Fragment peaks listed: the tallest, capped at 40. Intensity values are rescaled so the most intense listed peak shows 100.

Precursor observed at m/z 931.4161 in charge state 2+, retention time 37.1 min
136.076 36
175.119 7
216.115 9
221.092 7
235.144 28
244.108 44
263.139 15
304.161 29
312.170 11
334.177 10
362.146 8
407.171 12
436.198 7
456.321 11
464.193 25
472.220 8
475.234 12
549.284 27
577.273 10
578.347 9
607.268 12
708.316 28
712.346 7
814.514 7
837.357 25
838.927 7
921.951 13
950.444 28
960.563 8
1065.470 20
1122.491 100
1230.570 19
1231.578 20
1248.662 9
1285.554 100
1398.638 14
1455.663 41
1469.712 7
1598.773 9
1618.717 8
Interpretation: GWYGLYGDLETSTDER
ID confidence: almost certain, 99%
Modifications: none | Formula: C82H116N20O30 | Theoretical neutral mass: 1860.8166 Da | Mass error: +0.6 ppm | Explained intensity: 74% | Cleavages seen: 12 of 15 | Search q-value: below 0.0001 | From protein: RagB/SusD domain-containing protein (Celly_2430, F0RHI1) | Taxon: Cellulophaga lytica
Peak labels: Y immonium = 136.076 | y1 = 175.119 | a2 = 216.115 | internal-YG = 221.092 | b2 = 244.108 | y2 = 304.161 | internal-YGL = 334.177 | b3 = 407.171 | a4 = 436.198 | b4 = 464.193 | a5 = 549.284 | b5 = 577.273 | y5 = 607.268 | y6 = 708.316 | y7 = 837.357 | y8 = 950.444 | y9 = 1065.470 | y10 = 1122.491 | y11 = 1285.554 | y12 = 1398.638 | y13 = 1455.663 | y14 = 1618.717

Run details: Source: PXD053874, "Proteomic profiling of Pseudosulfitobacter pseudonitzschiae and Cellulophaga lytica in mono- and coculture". Organisms in this study: Cellulophaga lytica and Pseudosulfitobacter pseudonitzschiae. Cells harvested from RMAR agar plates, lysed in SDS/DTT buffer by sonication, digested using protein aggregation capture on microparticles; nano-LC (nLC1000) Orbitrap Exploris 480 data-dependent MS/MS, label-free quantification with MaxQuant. Sample details: material: cells from agar colonies; medium: RMAR agar (1.2% agar). Proteolysis: trypsin. Precursors were fragmented using HCD; instrument: Orbitrap Exploris 480.